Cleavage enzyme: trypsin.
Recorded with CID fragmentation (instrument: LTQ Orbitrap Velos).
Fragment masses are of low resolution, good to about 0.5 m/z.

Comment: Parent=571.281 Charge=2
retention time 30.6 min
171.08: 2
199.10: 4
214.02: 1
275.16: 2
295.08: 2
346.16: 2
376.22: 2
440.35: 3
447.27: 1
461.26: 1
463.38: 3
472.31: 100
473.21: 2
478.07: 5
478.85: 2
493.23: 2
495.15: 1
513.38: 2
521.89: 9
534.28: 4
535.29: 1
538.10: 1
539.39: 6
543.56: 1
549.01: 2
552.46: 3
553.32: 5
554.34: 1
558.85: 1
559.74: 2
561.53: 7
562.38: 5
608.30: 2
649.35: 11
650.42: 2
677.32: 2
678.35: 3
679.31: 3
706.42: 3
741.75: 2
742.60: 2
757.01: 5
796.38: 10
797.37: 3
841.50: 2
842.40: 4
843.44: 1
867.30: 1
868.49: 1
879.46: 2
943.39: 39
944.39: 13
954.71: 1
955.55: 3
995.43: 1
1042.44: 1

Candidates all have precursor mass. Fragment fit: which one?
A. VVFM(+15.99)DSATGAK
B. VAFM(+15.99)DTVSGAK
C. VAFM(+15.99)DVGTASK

It is A, VVFM(+15.99)DSATGAK.

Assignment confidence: 99%
Fragment assignments:
472.31: y9(2+)
943.39: y9
944.39: y9+i
649.35: y7
796.38: y8
521.89: y10(2+)
534.28: y6
199.10: b2
797.37: y8+i
376.22: y4
650.42: y7+i
493.23: b4
171.08: a2
535.29: y6+i